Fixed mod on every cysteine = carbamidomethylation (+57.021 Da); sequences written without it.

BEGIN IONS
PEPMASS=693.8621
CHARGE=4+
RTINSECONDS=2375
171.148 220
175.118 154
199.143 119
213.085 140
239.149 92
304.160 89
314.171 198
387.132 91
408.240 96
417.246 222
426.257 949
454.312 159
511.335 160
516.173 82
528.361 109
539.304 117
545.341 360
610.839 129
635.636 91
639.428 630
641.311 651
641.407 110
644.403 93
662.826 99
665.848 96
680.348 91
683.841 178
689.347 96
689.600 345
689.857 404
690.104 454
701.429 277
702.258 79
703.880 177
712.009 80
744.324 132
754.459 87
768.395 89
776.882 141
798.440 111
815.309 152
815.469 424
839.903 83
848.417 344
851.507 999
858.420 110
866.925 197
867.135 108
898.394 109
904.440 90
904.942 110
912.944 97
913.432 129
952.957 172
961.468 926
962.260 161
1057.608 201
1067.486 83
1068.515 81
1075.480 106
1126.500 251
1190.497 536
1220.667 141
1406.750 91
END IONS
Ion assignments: y1 175.118; internal PD 213.085; b2-NH3 239.149; y2 304.160; internal PEC 387.132; y7++ 408.240; y3 417.246; b8++ 426.257; b4 454.312; b5 511.335; internal PECE 516.173; b10++ 539.304; y4 545.341; y9++ 610.839; b6 639.428; y14+++ 641.311; y5 644.403; b12++ 683.841; precursor-H2O++++ 689.347; precursor-NH3++++ 689.600; precursor-NH3++++ M+1 689.857; precursor-NH3++++ M+2 690.104; y6 701.429; internal PECEW 702.258; y10++ 703.880; y16+++ 712.009; y11++ 768.395; b13++ 776.882; y7-NH3 798.440; y7 815.469; y12-NH3++ 839.903; y12++ 848.417; b8 851.507; b14++ 858.420; y13++ 912.944; y14-NH3++ 952.957; y14++ 961.468; y8 1057.608; y9 1220.667; y10 1406.750
Sequence: VRVVGKPDPECEWYK[+114.0429]NGVKIER (99%)
Modified residues: a diglycine remnant of ubiquitin on K15
Calculated monoisotopic mass: 2771.4177 Da
Matched intensity: 75%
Backbone bonds with an ion: 17 of 21
Observed mass: 2771.419 Da
Residues the ladder does not order: V1-V4, P7-D8
Probable co-eluting peptide: VVDLM[+15.9949]AYM[+15.9949]ASKE (2+, m/z 694.83): b2 199.143; b3 314.171; y6 744.324; y9 1075.480; y10 1190.497

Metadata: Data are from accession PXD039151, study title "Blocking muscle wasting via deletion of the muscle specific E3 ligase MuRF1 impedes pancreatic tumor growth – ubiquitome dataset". The analysed material came from Mus musculus. Conditions of this sample: material: tibialis anterior muscle (pooled); extract: diGly (K-ε-GG) ubiquitin remnant peptide enrichment. The proteins underwent trypsin digestion. How were the spectra acquired? On Orbitrap Fusion Lumos, using HCD.